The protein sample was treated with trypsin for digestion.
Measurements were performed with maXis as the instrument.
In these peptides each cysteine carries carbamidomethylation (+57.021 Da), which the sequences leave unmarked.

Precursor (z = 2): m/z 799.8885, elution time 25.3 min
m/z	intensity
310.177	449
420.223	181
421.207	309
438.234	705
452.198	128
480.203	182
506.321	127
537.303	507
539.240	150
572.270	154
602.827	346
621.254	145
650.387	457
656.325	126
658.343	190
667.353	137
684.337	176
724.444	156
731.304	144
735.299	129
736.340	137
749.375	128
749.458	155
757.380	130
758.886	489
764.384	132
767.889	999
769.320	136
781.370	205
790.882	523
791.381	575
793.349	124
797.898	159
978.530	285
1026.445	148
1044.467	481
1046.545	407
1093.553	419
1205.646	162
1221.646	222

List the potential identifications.
ETM[Oxidation]KDNDVLVQYK
ID confidence: almost certain, 99%

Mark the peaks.
310.177 = y2; 420.223 = y3-H2O; 421.207 = y3-NH3; 438.234 = y3; 537.303 = y4; 572.270 = b10-H2O++; 621.254 = b5; 650.387 = y5; 735.299 = b6; 749.458 = y6; 767.889 = p-CH4SO++; 790.882 = p-H2O++; 791.381 = p-NH3++; 978.530 = y8; 1044.467 = b9-H2O; 1093.553 = y9; 1221.646 = y10